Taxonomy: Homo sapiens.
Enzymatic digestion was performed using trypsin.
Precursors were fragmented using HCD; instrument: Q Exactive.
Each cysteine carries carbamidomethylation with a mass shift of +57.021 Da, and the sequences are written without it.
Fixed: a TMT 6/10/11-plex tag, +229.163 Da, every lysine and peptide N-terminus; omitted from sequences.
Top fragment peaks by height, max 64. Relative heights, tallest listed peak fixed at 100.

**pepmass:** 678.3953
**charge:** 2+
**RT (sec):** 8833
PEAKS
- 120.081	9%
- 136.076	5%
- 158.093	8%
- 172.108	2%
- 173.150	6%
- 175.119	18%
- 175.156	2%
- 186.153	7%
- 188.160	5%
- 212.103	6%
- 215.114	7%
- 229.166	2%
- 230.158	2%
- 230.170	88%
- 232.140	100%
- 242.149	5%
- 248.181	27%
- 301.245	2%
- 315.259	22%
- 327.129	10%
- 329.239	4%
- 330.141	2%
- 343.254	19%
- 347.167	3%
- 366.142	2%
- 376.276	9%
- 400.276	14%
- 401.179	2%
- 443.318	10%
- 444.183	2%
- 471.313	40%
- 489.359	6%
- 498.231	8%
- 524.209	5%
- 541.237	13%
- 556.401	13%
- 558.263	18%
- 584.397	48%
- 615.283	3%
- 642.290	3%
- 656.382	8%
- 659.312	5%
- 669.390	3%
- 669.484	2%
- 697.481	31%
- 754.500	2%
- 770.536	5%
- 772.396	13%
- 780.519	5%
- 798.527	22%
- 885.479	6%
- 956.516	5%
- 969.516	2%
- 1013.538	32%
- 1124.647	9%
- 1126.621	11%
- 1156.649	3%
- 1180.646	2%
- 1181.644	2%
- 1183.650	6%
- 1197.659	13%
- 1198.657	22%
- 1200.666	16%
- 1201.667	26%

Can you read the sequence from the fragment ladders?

Precursor m/z = 678.3953, charge = 2+, neutral mass = 1354.776 Da.

For the y series, read from the C-terminus and start from water plus a proton (19.018):
y1 175.119: +156.101 = R
y2 232.140: +57.021 = G
y3 347.167: +115.027 = D
y5 558.263: +211.096 = a gap that fits N + P (order open)
y6 659.312: +101.049 = T
y7 772.396: +113.084 = L/I
y8 885.479: +113.083 = L/I
y9 956.516: +71.037 = A
y10 1013.538: +57.022 = G
Subtracting the last y ion from MH+: 342.25 = L/I with the terminal +229.16

The b series is read from the N-terminus and starts from a proton (1.007):
b1 343.254: +342.247 = L/I with the terminal +229.16
b2 400.276: +57.022 = G
b3 471.313: +71.037 = A
b4 584.397: +113.084 = L/I
b5 697.481: +113.084 = L/I
b6 798.527: +101.046 = T
b? 1124.647: +326.120 = maybe Y + Y
Subtracting water and the last b ion from MH+: 213.13 = a gap that fits G + R, or N + V (order open)

From these steps alone: LGALLT<211.096>DGR. L is written for L/I.

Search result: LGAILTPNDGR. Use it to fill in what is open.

PN weighs 211.096, for the gap of 211.096.
Whole peptide: calculated 1354.777 Da, measured 1354.776.

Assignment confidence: very high
Fragment assignments: y1 = 175.119; y2 = 232.140; y3 = 347.167; y5 = 558.263; y6 = 659.312; y7 = 772.396; y8 = 885.479; y9 = 956.516; y10 = 1013.538; b1 = 343.254; b2 = 400.276; b3 = 471.313; b4 = 584.397; b5 = 697.481; b6 = 798.527; b9 = 1124.647; y1-NH3 = 158.093; y2-NH3 = 215.114; y3-NH3 = 330.141; y4-NH3 = 444.183; y5-NH3 = 541.237; y6-NH3 = 642.290; b6-H2O = 780.519; a1 = 315.259; a3 = 443.318; a4 = 556.401; a5 = 669.484; a6 = 770.536; prec-H2O^2 = 669.390; int. PN = 212.103; int. GAI = 242.149; int. PND = 327.129; cleaved tag = 230.170